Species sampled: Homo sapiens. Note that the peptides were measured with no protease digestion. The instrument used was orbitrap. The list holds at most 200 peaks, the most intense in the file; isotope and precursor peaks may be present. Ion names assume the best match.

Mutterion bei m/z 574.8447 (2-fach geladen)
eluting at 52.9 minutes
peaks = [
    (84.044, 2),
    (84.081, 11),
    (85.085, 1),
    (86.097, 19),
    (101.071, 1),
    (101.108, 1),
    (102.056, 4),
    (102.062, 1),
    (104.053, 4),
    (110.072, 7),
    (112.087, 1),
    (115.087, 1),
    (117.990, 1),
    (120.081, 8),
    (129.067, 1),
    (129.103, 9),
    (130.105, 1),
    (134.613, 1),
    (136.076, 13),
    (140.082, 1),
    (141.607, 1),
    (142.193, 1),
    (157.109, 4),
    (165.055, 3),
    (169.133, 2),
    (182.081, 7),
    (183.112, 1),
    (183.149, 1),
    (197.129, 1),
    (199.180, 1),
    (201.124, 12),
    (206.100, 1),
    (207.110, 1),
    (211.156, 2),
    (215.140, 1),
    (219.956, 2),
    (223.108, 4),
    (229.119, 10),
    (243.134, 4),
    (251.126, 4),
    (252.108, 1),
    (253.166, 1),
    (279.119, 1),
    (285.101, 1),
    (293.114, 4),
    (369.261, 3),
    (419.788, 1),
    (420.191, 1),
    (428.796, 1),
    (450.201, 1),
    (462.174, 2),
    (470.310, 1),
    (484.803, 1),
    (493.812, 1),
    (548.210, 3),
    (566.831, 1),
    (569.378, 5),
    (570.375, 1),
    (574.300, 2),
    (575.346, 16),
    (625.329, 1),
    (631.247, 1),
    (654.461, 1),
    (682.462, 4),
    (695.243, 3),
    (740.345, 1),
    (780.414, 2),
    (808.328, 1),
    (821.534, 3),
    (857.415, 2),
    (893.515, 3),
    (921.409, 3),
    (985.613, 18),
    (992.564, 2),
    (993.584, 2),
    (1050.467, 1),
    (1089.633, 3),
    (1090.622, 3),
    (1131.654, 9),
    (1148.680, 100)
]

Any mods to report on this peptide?
No, nothing to report.

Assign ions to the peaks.
182.081 is y1 +Y, 893.515 is y7, 369.261 is b3 +RVL, 470.310 is b4 +T, 569.378 is b5 +V, 682.462 is b6 +L, 419.788 is b7++ +R, 293.114 is y2-H2O, 450.201 is y3-NH3, 821.534 is b7-NH3, 1148.680 is precursor, 84.044 is imm(E-H2O), 86.097 is imm(L/I), 102.056 is imm(E), 112.087 is imm(R-NH3), 136.076 is imm(Y)

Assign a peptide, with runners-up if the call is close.
RVLTVLREY (99%)

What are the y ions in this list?
y1 and y7.